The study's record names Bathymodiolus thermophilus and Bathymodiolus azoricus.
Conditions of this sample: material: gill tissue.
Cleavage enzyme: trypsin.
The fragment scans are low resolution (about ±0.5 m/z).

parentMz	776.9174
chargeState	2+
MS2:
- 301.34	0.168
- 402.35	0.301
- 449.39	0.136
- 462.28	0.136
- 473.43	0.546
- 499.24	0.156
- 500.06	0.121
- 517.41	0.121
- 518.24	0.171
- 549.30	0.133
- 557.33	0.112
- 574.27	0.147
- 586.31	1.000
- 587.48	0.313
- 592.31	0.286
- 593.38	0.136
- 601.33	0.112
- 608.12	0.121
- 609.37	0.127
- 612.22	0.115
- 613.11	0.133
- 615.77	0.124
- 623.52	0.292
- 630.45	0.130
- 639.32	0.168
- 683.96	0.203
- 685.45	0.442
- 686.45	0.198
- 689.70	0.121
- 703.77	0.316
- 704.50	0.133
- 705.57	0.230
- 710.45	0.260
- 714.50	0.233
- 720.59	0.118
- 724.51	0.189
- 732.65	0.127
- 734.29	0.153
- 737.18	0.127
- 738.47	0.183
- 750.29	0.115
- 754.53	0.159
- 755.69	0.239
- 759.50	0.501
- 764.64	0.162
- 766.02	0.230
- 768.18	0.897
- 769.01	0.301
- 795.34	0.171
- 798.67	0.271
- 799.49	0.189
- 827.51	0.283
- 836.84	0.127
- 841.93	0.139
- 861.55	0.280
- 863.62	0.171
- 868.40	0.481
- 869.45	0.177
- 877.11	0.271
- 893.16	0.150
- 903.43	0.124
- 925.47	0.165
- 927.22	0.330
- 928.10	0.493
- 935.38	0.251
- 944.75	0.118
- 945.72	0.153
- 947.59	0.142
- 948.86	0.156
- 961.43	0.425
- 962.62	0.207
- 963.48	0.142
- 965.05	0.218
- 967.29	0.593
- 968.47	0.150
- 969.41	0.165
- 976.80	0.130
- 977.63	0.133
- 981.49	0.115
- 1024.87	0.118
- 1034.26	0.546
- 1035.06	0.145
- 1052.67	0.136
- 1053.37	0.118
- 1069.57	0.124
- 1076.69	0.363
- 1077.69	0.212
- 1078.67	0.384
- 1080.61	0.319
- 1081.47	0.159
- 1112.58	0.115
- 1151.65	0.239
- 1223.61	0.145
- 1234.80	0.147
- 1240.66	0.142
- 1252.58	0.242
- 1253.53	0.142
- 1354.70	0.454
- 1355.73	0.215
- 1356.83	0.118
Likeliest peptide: VVDYDYLVLATGPK
P(correct): 99%
Runners-up: -
Modified residues: none
Calculated monoisotopic mass: 1551.8185 Da
Cleavages seen: 9 of 13
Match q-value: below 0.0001
Explained peaks:
301.34  y3+
402.35  y4+
473.43  y5+
574.27  b5-H2O+
586.31  y6+
587.48  y6+ isotope
592.31  b5+
593.38  b5+ isotope
685.45  y7+
686.45  y7+ isotope
768.18  parent-H2O++
798.67  y8+
868.40  b7+
869.45  b7+ isotope
961.43  y9+
962.62  y9+ isotope
967.29  b8+
968.47  b8+ isotope
1076.69  y10+
1077.69  y10+ isotope
1080.61  b9+
1081.47  b9+ isotope
1151.65  b10+
1252.58  b11+
1253.53  b11+ isotope
1354.70  y12+
1355.73  y12+ isotope